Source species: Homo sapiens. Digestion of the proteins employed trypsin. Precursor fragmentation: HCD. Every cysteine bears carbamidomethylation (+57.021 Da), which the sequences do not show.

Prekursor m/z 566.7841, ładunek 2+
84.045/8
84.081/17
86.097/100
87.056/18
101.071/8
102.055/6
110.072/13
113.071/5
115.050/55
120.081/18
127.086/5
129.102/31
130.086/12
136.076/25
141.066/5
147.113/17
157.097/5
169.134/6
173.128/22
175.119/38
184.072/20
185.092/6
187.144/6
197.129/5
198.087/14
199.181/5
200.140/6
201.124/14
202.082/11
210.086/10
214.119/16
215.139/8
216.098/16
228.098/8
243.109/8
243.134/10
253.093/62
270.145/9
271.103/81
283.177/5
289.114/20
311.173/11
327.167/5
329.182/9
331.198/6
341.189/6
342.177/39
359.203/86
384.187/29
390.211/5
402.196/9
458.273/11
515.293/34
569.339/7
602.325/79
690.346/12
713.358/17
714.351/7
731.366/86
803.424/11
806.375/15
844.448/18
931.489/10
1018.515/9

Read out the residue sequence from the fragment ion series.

The precursor at m/z 566.7841 with charge 2+ has a neutral mass of 1131.554 Da.

y series, C-terminal end first, starting from the mass of water plus a proton (19.018):
y1 175.119: +156.101 = R
y3 359.203: +184.084 = a gap that could be P + S
y4 458.273: +99.070 = V
y5 515.293: +57.020 = G
y6 602.325: +87.032 = S
y7 731.366: +129.041 = E
y8 844.448: +113.082 = L/I
y9 931.489: +87.041 = S
y10 1018.515: +87.026 = S
From the end of the y ladder to the whole peptide (MH+): 114.05 = tentatively N, or G + G

Here is the b series, read from the N-terminus and starting from a proton (1.007):
b? 115.050: +114.043 = tentatively N, or G + G
b? 202.082: +87.032 = S
b? 289.114: +87.032 = S
b? 402.196: +113.082 = L/I

That gives [114.043]SSLESGV[184.084]R; these steps do not settle the rest. Mass does not tell L from I, so L stands for either.

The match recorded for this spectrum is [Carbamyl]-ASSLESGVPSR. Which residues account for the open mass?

- [Carbamyl]-A: calculated 114.043, observed 114.043
- PS: calculated 184.085, observed 184.084
The whole peptide comes to 1131.552 Da, against 1131.554 measured.

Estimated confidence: 0.99
Interpreted peaks: Imm-E-H2O at 84.045; Imm-L/I at 86.097; a1 at 87.056; Imm-E at 102.055; b1 at 115.050; int(GV-CO) at 129.102; int(GV) at 157.097; int(VP-CO) at 169.134; int(SL-CO) at 173.128; y1 at 175.119; b2-H2O at 184.072; int(PS) at 185.092; int(VP) at 197.129; int(SL) at 201.124; b2 at 202.082; int(LE-CO) at 215.139; int(LE) at 243.134; b3-H2O at 271.103; b3 at 289.114; y3-H2O at 341.189; y3-NH3 at 342.177; y3 at 359.203; b4-H2O at 384.187; b4 at 402.196; y4 at 458.273; y5 at 515.293; y6 at 602.325; y7-H2O at 713.358; y7 at 731.366; y8 at 844.448; y9 at 931.489; y10 at 1018.515